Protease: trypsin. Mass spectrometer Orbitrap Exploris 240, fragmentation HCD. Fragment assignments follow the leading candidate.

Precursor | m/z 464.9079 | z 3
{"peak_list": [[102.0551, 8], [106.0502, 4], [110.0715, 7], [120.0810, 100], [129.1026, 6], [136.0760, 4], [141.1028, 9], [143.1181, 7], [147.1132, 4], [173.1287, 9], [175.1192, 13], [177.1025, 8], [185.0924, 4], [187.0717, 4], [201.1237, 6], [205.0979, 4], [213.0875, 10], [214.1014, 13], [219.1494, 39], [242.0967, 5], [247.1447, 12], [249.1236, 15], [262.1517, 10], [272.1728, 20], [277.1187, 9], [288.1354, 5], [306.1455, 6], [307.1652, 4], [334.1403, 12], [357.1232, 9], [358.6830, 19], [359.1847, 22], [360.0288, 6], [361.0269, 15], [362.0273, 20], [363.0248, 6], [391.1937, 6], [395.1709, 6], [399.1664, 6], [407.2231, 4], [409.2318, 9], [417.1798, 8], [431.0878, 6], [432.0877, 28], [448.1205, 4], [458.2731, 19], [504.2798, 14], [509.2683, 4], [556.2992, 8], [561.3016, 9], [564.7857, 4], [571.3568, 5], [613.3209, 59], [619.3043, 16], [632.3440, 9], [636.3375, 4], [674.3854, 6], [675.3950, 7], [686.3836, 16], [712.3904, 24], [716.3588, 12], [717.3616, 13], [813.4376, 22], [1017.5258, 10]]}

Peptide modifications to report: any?
No modification to report.

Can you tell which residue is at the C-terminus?
Arginine, i.e. R.

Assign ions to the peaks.
175.12 (y1); 272.17 (y2); 409.23 (y3); 556.30 (y4); 613.32 (y5); 307.17 (y5^2); 712.39 (y6); 813.44 (y7); 407.22 (y7^2); 1017.53 (y9); 509.27 (y9^2); 247.14 (b2); 564.79 (y10-H2O^2); 219.15 (a2); 173.13 (internal-TV-CO); 177.10 (internal-GF-CO); 187.07 (internal-EG); 201.12 (internal-TV); 205.10 (internal-GF); 249.12 (internal-FT); 277.12 (internal-FE); 288.14 (internal-GFT-H2O); 306.15 (internal-GFT); 334.14 (internal-FEG); 102.06 (imm E); 110.07 (imm H); 120.08 (imm F)

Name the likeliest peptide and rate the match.
VFEGFTVGFHPR
Conf.: confident, 99%